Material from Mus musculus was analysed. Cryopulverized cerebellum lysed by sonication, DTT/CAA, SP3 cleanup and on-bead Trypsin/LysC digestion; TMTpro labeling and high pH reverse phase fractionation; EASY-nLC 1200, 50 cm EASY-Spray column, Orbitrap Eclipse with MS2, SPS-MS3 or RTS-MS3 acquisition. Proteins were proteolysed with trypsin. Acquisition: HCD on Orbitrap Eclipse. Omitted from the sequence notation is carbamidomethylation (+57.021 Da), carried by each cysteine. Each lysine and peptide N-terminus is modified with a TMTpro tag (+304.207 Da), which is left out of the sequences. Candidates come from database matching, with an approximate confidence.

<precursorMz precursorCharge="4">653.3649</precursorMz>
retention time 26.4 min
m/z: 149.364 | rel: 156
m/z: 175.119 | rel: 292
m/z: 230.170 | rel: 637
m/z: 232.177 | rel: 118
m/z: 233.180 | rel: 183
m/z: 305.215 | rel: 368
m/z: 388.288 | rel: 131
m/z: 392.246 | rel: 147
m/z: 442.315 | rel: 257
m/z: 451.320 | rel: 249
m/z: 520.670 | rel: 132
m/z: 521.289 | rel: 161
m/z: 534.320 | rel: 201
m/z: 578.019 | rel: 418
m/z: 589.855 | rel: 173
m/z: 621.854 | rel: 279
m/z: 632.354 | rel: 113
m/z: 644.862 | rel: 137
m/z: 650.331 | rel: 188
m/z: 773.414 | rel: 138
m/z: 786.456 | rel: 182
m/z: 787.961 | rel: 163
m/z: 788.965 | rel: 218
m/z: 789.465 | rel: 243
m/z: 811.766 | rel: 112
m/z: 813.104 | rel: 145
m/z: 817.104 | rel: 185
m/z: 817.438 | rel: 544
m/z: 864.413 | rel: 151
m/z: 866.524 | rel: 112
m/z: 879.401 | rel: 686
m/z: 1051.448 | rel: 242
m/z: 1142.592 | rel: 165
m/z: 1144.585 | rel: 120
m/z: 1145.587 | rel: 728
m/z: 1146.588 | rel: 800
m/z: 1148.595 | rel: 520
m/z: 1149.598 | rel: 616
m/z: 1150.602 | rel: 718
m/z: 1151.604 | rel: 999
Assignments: 451.320: y1 +K; 442.315: y2++ +K; 520.670: y5+++ +EKD; 866.524: y7++ +GD; 578.019: y7+++; 392.246: b1 +S; 521.289: b2 +E; 650.331: b3 +E; 879.401: b6 +GGD; 1051.448: b8 +GD; 864.413: b11++ +EKD; 305.215: cleaved tag
Possible identities:
1. SEEGGDGDEKDKK (confidence 0.99)
Modified residues: only the fixed ones; Elemental formula: C86[13C]28H188N20[15N]8O39; Calculated monoisotopic mass: 2609.4291 Da; Backbone bonds with an ion: 7 of 12; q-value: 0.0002; From protein: Plasma membrane calcium-transporting ATPase 1 (Atp2b1, G5E829); Location: 338-350; Taxon: Mus musculus; Order taken from the database: G4-D6, G7-D8, E9-D11